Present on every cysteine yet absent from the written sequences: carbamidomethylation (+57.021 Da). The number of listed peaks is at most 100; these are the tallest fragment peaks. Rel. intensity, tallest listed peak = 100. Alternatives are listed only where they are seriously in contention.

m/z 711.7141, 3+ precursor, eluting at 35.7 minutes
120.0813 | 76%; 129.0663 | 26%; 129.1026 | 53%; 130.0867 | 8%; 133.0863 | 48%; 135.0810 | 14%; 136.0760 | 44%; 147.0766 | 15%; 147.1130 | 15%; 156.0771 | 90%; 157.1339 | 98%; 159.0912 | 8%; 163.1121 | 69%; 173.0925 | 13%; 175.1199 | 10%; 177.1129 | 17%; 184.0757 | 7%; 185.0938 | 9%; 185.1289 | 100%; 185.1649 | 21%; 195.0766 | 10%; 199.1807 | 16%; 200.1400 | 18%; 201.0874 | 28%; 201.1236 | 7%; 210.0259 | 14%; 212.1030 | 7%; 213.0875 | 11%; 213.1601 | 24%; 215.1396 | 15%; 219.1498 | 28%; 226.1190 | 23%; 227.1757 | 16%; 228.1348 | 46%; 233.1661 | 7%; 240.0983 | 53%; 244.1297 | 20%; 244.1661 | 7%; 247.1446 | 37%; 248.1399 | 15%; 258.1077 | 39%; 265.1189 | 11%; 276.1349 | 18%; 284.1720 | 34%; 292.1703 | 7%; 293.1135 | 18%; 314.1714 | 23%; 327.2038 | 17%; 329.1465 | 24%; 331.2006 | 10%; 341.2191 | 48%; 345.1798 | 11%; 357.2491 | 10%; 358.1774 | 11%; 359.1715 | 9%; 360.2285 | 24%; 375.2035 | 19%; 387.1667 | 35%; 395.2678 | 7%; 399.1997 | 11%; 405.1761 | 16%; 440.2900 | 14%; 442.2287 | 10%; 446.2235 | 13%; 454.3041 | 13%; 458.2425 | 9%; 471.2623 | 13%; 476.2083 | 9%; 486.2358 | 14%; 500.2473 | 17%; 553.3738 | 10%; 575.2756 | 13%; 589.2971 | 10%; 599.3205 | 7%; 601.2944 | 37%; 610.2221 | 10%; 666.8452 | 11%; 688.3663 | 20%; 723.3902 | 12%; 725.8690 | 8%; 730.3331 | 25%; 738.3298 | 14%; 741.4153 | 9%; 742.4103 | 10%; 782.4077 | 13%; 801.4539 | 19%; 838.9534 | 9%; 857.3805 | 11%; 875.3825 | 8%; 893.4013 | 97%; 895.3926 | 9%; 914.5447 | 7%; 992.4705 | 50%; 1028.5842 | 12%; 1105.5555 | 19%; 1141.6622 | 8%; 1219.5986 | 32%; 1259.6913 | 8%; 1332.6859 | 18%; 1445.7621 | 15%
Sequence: LAEQFVLLNLVYETTDKH
Match confidence: 99%
Modified residues: none; Elemental formula: C98H153N23O30; Error: +2.4 ppm; Share of listed intensity explained: 71%; Bond coverage: 16 of 17; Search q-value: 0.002; Observed mass: 2132.120 Da
Fragment matches: 120.08 (Imm-F), 136.08 (Imm-Y), 156.08 (y1), 157.13 (a2), 173.09 (AE-CO internal), 185.13 (b2), 185.16 (VL-CO internal), 199.18 (LL-CO internal), 200.14 (LN-CO internal), 201.09 (AE internal), 213.16 (VL internal), 219.15 (FV-CO internal), 227.18 (LL internal), 228.13 (LN internal), 240.10 (EQ-H2O internal), 244.13 (DK internal), 247.14 (FV internal), 248.14 (QF-CO internal), 258.11 (EQ internal), 265.12 (YE-CO internal), 276.13 (QF internal), 284.17 (y2), 293.11 (YE internal), 314.17 (b3), 327.20 (NLV internal), 329.15 (AEQ internal), 341.22 (LLN internal), 345.18 (TDK internal), 360.23 (FVL internal), 375.20 (QFV internal), 387.17 (EQF-H2O internal), 399.20 (y3), 405.18 (EQF internal), 440.29 (VLLN internal), 442.23 (b4), 446.22 (TTDK internal), 454.30 (LLNL internal), 500.25 (y4), 589.30 (b5), 601.29 (y5), 666.85 (y11++), 688.37 (b6), 723.39 (y12++), 730.33 (y6), 801.45 (b7), 875.38 (y7-H2O), 893.40 (y7), 914.54 (b8), 992.47 (y8), 1028.58 (b9), 1105.56 (y9), 1141.66 (b10), 1219.60 (y10), 1332.69 (y11), 1445.76 (y12)

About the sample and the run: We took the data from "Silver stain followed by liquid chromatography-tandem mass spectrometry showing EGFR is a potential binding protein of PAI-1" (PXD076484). The material is from Homo sapiens. Recorded for this sample: strain: Panc-1; material: pancreatic ductal adenocarcinoma cells; treatment: pull-down with bait Flag-PAI-1; extract: anti-Flag immunoprecipitate. Peptides were produced with trypsin as the protease. The mass spectrometer used was Q Exactive Plus, with HCD as the fragmentation method.